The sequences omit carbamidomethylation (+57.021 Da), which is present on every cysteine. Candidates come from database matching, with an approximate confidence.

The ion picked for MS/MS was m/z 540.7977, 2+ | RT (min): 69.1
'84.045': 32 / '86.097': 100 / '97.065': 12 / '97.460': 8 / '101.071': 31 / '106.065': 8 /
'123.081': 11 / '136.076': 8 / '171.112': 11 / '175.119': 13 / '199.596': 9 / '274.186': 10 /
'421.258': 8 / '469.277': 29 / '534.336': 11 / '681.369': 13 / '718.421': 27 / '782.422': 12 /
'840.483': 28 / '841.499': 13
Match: LGQTM[+15.9949]IFVR
Assignment confidence: 99%
Competing matches: none
Modifications: oxidation on M5 | Intensity explained: 68% | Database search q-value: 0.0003 | Protein: RNA helicase (CHLRE_06g306850v5, A0A2K3DRJ8)
Annotated peaks: immonium Q-NH3 at 84.05, immonium L/I at 86.10, immonium Q at 101.07, b2 at 171.11, y1 at 175.12, y2 at 274.19, y3 at 421.26, y4 at 534.34, y5 at 681.37, y6-CH4SO at 718.42, y6 at 782.42

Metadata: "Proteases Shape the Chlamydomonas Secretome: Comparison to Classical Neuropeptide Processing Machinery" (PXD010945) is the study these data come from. Biological source: Chlamydomonas reinhardtii. Conditions of this sample: material: soluble secretome of mating gametes; extract: SDS-PAGE gel slice, tryptic digest. Proteins were proteolysed with trypsin. Spectra from Orbitrap Fusion.